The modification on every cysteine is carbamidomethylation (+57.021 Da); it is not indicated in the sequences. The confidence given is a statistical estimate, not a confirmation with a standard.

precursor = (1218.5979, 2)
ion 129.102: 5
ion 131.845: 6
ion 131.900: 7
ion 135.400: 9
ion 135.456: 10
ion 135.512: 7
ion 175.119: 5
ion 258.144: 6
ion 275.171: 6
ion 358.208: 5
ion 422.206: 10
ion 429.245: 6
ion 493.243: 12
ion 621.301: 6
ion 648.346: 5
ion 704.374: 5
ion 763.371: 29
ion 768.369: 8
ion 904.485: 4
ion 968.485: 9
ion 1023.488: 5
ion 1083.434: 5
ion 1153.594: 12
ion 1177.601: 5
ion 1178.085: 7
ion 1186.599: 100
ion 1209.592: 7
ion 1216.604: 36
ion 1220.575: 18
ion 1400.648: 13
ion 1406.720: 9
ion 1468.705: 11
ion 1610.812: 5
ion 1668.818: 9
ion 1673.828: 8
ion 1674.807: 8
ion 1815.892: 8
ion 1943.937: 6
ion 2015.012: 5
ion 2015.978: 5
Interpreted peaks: {"275.171": "y2 +QK", "422.206": "y3 +M[Oxidation]", "493.243": "y4 +A", "621.301": "y5 +Q", "768.369": "y6 +F", "968.485": "y8 +SL", "1673.828": "y15", "648.346": "b6", "763.371": "b7 +D", "1023.488": "b9 +PY", "1468.705": "b14", "1668.818": "b16 +SL", "1815.892": "b17 +F", "1943.937": "b18 +Q", "129.102": "y1-H2O", "258.144": "y2-NH3", "358.208": "y3-CH4SO", "429.245": "y4-CH4SO", "704.374": "y6-CH4SO", "904.485": "y8-CH4SO", "1186.599": "prec-CH4SO(2+)", "1209.592": "prec-H2O(2+)"}
Peptide candidates:
* AVTGYRDPYSGSTISLFQAM[Oxidation]QK [strong, 90%]
Chemical formula: C107H166N28O35S
Calculated mass: 2435.1791 Da
Mass error: +0.9 ppm
Intensity explained: 61%
Bond coverage: 9 of 21
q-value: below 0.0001
Protein match: Plectin (PLEC, Q15149)
Protein positions: 3569-3590
Organism: Homo sapiens
Precursor neutral mass: 2435.181 Da
Order taken from the database: A1-R6, P8-Y9, S10-I14, S15-L16, Q21-K22

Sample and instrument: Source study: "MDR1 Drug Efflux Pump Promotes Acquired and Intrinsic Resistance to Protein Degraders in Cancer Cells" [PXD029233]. The sample was taken from Homo sapiens. Sample details: strain: SUM159; material: cancer cells; resistance: MZ1-resistant; extract: total proteome. The protease here was trypsin. Fragmentation = HCD.